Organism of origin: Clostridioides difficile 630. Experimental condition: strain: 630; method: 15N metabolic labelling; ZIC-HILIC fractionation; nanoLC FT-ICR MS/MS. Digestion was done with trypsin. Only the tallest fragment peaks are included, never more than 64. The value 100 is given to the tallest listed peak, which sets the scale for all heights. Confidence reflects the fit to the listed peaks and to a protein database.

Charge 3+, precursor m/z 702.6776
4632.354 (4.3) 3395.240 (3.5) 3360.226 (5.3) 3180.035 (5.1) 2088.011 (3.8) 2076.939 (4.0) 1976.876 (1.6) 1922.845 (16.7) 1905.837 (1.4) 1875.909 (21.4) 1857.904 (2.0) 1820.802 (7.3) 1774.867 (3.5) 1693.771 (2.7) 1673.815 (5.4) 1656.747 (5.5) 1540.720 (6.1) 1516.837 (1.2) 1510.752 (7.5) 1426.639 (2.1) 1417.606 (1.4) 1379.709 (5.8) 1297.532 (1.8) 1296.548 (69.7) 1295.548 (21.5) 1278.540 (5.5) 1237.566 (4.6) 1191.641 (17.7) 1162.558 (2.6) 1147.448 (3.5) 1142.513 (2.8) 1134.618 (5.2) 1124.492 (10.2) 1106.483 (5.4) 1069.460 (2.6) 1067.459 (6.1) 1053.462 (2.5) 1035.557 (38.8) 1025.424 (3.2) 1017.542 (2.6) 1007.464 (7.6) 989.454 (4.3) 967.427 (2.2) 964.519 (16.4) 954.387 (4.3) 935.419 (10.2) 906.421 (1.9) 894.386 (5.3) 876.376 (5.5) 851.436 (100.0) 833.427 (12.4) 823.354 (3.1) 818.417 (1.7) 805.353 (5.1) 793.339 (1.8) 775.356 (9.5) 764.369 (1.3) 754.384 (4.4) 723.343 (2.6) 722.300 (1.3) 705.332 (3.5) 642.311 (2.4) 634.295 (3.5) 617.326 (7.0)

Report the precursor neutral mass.
Multiplying (m/z − 1.00728) by 3 gives a neutral mass of 2105.011 Da.

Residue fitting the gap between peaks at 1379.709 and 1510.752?
They sit 131.043 apart, and that matches methionine (M) (residue mass 131.040).

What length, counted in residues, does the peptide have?
Its length is 20 residues.

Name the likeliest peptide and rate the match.
VMTTYMGMGVAIPHGVNEAK
Est. probability: 0.99
Other candidates: none in contention

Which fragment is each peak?
617.33 -> y6+, 754.38 -> y7+, 851.44 -> y8+, 964.52 -> y9+, 1035.56 -> y10+, 1134.62 -> y11+, 1191.64 -> y12+, 1379.71 -> y14+, 1510.75 -> y15+, 1673.82 -> y16+, 1774.87 -> y17+, 1875.91 -> y18+, 1142.51 -> b11+, 833.43 -> y8-H2O+, 1017.54 -> y10-H2O+, 1857.90 -> y18-H2O+, 954.39 -> b9-H2O+, 1053.46 -> b10-H2O+, 1124.49 -> b11-H2O+, 1237.57 -> b12-H2O+, 634.30 -> internal-PHGVNE

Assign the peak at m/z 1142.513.
That peak, m/z 1142.513, is b11+: the first 11 residues (VMTTYMGMGVA), charge 1+.

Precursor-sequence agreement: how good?
A theoretical m/z of 702.6775 puts the error at +0.1 ppm.

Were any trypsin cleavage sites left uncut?
Missed sites: 0.